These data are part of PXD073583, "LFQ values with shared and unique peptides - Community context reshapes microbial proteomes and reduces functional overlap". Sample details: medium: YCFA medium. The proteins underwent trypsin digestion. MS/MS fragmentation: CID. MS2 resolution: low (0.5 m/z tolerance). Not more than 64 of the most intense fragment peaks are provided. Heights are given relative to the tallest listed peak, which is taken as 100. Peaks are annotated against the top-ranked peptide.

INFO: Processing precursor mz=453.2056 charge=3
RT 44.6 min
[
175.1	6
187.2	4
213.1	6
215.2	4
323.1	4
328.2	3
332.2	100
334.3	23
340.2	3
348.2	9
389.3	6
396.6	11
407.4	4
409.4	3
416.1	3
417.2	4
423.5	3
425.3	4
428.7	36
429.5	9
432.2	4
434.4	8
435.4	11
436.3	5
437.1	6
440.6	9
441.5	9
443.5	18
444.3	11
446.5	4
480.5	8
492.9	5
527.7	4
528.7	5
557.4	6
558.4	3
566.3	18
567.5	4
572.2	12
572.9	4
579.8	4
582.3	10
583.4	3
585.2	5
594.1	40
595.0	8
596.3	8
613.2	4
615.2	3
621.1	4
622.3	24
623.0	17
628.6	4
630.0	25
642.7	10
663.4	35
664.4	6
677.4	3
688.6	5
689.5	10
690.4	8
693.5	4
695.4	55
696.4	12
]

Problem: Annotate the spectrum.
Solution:
- y1, 175.1
- a2, 187.2
- b2, 215.2
- y5^2+, 332.2
- b6^2+, 348.2
- b7^2+, 396.6
- y4, 566.3
- y4 isotope, 567.5
- y9^2+, 572.2
- b5, 582.3
- b5 isotope, 583.4
- y10^2+, 630.0
- y5, 663.4
- y5 isotope, 664.4
- b6, 695.4
- b6 isotope, 696.4

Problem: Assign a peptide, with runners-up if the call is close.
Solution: VDDHDIPDFER (0.99)

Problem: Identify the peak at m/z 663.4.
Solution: m/z 663.4 corresponds to y5, i.e. the last 5 residues (PDFER), charge 1+.

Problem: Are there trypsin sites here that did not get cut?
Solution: None were missed.

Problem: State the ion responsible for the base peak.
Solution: Peak m/z 332.2 -> y5^2+: the last 5 residues (PDFER), charge 2+.

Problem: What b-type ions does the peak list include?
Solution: b2, b5, b6 and b7.